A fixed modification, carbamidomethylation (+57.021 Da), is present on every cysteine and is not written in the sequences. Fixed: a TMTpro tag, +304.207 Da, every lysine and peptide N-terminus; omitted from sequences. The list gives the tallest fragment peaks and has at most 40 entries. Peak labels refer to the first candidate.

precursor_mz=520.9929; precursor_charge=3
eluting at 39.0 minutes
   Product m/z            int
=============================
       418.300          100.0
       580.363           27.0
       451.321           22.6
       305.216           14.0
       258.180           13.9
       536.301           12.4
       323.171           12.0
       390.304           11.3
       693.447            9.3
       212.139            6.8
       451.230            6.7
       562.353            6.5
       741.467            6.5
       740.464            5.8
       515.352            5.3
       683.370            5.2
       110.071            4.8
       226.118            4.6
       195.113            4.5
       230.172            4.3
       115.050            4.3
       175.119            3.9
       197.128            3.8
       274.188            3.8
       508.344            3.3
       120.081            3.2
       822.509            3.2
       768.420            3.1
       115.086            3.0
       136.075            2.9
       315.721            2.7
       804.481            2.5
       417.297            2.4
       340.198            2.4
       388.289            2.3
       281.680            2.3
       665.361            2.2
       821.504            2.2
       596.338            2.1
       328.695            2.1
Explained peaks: PP internal at 195.113; PQ internal at 226.118; y2-H2O++ at 281.680; whole tag at 305.216; PPQ internal at 323.171; a1 at 390.304; b1 at 418.300; PPQQ internal at 451.230; y1 at 451.321; b2 at 515.352; y2-H2O at 562.353; y2 at 580.363; y3 at 693.447; b4 at 740.464; y4-NH3 at 804.481; y4 at 821.504
Assignment: LPPQQIEK [99%]
PTMs: only the fixed ones | Chemical formula: C59[13C]14H123N13[15N]4O19 | Share of listed intensity explained: 69% | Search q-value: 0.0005 | Protein's organism: Homo sapiens | Stretches of unproven order: P3-Q4

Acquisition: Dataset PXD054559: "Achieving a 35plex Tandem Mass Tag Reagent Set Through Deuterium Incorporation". This sample is of Homo sapiens origin. Experimental condition: material: cells. Proteins were proteolysed with trypsin. Precursor fragmentation: HCD.